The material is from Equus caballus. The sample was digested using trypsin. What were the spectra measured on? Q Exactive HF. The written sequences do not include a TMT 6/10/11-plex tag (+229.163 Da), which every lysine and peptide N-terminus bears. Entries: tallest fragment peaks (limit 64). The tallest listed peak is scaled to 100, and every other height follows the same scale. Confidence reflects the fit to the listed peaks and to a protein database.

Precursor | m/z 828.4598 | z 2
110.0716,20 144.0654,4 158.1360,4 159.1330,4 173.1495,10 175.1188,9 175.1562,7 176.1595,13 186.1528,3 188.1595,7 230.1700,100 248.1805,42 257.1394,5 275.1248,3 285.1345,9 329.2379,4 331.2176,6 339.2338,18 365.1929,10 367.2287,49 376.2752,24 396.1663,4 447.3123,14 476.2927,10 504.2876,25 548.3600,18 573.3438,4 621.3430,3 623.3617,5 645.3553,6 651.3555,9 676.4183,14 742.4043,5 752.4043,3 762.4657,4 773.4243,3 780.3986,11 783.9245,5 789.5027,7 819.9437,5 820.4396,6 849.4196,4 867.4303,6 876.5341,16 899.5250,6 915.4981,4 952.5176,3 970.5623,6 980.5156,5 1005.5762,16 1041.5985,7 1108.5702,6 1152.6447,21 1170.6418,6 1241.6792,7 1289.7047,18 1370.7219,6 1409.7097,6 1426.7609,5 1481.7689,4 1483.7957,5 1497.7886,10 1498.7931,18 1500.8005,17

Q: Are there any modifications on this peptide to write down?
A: Negative.

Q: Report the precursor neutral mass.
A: 1654.905 Da, which is the difference m/z − 1.00728 multiplied by 2.

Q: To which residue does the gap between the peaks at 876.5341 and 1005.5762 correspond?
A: The residue matching the gap of 129.0421 is glutamate (E), residue mass 129.0426.

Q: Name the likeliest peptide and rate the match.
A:
1. HHFESLQTAK	0.99

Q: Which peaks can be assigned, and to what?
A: 110.07 -> immonium H, 230.17 -> tag ion, 257.14 -> internal HF-CO, 285.13 -> internal HF, 339.23 -> a1, 367.23 -> b1, 376.28 -> y1, 447.31 -> y2, 476.29 -> a2, 504.29 -> b2, 548.36 -> y3, 623.36 -> a3, 645.36 -> y9(2+), 651.36 -> b3, 676.42 -> y4, 752.40 -> a4, 780.40 -> b4, 789.50 -> y5, 849.42 -> b5-H2O, 867.43 -> b5, 876.53 -> y6, 952.52 -> a6, 980.52 -> b6, 1005.58 -> y7, 1108.57 -> b7, 1152.64 -> y8, 1289.70 -> y9

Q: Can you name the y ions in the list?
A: y1, y2, y3, y4, y5, y6, y7, y8 and y9.

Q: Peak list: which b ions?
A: b1, b2, b3, b4, b5, b6 and b7.